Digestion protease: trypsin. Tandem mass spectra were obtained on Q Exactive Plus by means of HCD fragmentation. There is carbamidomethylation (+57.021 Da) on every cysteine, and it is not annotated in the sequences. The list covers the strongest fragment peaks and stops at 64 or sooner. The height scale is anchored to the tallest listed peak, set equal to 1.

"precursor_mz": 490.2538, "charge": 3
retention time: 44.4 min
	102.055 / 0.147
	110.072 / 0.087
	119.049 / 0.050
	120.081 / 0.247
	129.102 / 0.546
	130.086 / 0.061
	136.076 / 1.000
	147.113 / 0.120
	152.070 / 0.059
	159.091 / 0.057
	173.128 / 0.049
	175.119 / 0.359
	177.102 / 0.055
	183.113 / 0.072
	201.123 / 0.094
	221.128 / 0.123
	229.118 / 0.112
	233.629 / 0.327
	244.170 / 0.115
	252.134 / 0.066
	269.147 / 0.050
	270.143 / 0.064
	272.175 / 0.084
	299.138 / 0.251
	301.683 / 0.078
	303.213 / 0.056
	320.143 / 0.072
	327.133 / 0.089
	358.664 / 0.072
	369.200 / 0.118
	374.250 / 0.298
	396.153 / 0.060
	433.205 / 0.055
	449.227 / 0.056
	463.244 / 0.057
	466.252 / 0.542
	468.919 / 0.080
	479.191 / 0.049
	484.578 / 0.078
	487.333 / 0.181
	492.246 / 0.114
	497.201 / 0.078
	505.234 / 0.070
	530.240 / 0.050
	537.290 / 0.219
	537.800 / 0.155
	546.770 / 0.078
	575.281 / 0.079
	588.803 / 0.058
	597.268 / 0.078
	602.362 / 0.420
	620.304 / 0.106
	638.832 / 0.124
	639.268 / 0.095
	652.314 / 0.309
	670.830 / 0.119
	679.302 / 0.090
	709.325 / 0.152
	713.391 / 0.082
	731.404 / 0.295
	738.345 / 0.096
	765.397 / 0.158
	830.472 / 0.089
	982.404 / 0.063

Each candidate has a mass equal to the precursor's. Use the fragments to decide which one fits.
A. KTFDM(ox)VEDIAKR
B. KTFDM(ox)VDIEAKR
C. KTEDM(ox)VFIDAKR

A, that is, KTFDM(ox)VEDIAKR.

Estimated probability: 0.99
Assignments:
  102.06 imm(E)
  120.08 imm(F)
  175.12 y1+
  244.17 y4++
  301.68 y5++
  303.21 y2+
  320.14 b5++
  374.25 y3+
  468.92 precursor-CH4SO+++
  484.58 precursor-NH3+++
  487.33 y4+
  492.25 b4+
  546.77 y9++
  575.28 b5-CH4SO+
  602.36 y5+
  620.30 y10++
  638.83 y11-CH4SO++
  670.83 y11++
  713.39 y6-H2O+
  731.40 y6+
  738.35 b6+
  830.47 y7+
  982.40 b8+